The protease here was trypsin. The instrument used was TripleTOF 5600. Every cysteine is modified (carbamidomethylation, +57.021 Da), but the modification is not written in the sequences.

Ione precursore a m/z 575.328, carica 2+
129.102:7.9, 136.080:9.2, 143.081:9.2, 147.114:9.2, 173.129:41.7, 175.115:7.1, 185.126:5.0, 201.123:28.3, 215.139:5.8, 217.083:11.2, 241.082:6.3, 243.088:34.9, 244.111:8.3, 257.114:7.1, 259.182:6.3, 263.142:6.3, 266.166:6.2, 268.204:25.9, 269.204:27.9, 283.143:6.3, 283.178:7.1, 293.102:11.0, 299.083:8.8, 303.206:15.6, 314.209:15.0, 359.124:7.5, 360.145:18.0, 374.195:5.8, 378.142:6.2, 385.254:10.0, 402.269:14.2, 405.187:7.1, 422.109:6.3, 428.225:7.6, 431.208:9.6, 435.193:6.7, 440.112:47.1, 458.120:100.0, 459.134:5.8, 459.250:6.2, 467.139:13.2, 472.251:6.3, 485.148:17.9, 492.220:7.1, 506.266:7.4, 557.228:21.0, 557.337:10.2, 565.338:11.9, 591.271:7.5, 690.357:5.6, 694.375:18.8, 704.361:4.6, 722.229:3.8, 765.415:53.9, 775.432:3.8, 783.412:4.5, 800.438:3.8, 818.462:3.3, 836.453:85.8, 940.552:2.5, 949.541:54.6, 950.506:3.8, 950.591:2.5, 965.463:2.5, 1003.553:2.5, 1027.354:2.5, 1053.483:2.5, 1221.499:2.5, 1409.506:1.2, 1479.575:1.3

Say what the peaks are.
y1 147.114, y3 303.206, y4 402.269, y5 565.338, y6 694.375, y7 765.415, y8 836.453, y9 949.541, b2 201.123, b3 314.209, b4 385.254, b10 1003.553, y1-H2O 129.102, a2 173.129, int. AAEY 435.193

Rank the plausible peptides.
SLIAAEYVGVK
Probability: 0.99

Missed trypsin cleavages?
Zero.

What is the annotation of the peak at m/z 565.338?
m/z 565.338 corresponds to y5, i.e. the last 5 residues (YVGVK), charge 1+.